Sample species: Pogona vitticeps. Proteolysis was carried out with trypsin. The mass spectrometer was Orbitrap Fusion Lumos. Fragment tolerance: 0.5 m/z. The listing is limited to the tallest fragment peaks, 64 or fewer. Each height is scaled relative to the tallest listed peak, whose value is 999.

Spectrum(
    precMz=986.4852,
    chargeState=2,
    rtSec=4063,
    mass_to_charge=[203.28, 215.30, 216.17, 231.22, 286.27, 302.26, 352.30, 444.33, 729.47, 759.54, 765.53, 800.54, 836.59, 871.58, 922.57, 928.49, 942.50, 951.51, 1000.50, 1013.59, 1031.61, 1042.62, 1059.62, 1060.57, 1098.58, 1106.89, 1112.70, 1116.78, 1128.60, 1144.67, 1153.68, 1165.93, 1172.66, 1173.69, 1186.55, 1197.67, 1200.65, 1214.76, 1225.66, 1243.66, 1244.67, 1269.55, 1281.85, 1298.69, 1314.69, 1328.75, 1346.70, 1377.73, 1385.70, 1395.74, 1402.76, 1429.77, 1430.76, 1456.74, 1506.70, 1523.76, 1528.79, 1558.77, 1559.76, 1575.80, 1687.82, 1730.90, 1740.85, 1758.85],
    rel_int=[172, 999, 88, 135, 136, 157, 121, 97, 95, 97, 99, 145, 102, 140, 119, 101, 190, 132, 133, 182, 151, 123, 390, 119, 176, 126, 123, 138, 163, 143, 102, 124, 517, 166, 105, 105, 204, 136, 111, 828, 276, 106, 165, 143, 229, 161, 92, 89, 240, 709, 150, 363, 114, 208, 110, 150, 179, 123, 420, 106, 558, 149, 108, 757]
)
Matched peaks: 203.28 is a2; 215.30 is y2; 231.22 is b2; 286.27 is y3; 302.26 is b3; 444.33 is b5; 729.47 is y6; 759.54 is b8; 800.54 is y7; 871.58 is y16^2; 922.57 is b9; 1031.61 is a10; 1059.62 is b10; 1060.57 is b10 isotope; 1144.67 is a11; 1172.66 is b11; 1173.69 is b11 isotope; 1225.66 is b12-18; 1243.66 is b12; 1244.67 is b12 isotope; 1395.74 is y12-18; 1429.77 is b13; 1430.76 is b13 isotope; 1528.79 is y13; 1558.77 is b14; 1740.85 is b16-17
Possible identities: {"MVAAADSLYHLAWEQAPV": "very strong, 99%"}
Mods: none | Chemical formula: C90H134N22O26S | Precursor error: -0.1 ppm | Protein's organism: Pogona vitticeps | Measured neutral mass: 1970.956 Da